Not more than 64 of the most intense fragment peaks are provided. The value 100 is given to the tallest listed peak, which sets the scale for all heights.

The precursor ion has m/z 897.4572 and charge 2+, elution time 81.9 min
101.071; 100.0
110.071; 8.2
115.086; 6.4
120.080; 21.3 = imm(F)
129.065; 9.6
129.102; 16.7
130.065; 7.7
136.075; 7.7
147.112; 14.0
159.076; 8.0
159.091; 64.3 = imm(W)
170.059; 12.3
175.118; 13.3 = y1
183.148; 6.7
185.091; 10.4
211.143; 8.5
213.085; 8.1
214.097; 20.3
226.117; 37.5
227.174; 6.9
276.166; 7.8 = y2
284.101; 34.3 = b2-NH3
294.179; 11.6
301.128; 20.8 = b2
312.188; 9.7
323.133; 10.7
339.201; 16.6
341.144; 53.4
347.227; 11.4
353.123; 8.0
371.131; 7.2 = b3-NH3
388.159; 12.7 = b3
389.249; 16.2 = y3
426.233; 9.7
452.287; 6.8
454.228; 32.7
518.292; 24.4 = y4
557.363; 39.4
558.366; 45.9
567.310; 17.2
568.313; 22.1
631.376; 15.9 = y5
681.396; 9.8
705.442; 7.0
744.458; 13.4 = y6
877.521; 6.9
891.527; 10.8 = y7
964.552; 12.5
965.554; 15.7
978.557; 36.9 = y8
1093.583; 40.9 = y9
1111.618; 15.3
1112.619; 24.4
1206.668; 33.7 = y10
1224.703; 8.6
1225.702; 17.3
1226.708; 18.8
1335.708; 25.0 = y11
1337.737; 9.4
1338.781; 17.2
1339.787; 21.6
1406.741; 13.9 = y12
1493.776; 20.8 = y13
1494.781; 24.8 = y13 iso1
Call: WNSAELDSFLIEITR
Confidence: firm, 99%
Modified residues: none
Cleavages seen: 13 of 14
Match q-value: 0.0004
Source protein: 6-phosphogluconate dehydrogenase, decarboxylating (Pgd, P41572)
Location: 222-236
Protein's organism: Drosophila melanogaster
Residues whose order the peaks leave open: W1-N2

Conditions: The specimen is from Drosophila melanogaster. Recorded for this sample: strain: w1118; material: ovary; genotype: wild type (control); time: 3-5 days old; treatment: Nxf3 immunoprecipitation; extract: anti-Nxf3 immunoprecipitate, on-bead trypsin digest. Peptides were generated by digestion with trypsin. Instrument: Q Exactive HF (fragmentation by HCD).